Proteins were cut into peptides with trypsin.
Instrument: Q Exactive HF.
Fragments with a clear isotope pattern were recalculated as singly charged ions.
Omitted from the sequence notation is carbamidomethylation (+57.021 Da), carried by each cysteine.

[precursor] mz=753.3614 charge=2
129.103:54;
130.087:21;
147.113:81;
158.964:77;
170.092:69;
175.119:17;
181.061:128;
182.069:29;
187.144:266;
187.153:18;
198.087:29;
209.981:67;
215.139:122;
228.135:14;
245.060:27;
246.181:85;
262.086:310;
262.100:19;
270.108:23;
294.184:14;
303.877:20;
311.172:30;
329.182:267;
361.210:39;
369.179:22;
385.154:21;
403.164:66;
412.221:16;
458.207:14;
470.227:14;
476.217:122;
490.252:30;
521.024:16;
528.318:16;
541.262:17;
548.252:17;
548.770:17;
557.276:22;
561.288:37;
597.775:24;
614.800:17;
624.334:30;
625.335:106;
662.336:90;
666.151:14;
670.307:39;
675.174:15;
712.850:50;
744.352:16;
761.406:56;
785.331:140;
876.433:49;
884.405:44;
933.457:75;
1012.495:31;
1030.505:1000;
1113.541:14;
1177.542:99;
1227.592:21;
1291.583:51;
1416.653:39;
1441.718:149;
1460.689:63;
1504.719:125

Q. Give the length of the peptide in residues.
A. 14 residues in total.

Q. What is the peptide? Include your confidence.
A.
  TINM[Oxidation]PGDVTAEDVK | confident

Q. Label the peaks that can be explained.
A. {"y1": 147.113, "y2": 246.181, "y3": 361.210, "y4": 490.252, "y5": 561.288, "y6": 662.336, "y7": 761.406, "y8": 876.433, "y9": 933.457, "y10": 1030.505, "y11": 1177.542, "y12": 1291.583, "b2": 215.139, "b3": 329.182, "b4": 476.217, "y1-H2O": 129.103, "y1-NH3": 130.087, "y10-H2O": 1012.495, "y11-CH4SO": 1113.541, "y12-CH4SO": 1227.592, "b3-H2O": 311.172, "b4-CH4SO": 412.221, "b4-H2O": 458.207, "a2": 187.144, "prec-H2O²⁺": 744.352, "IN internal": 228.135, "NM[Oxidation] internal": 262.086, "PGD internal": 270.108, "PGDV internal": 369.179, "PGDVT internal": 470.227, "PGDVTA internal": 541.262}

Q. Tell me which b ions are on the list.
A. b2, b3 and b4.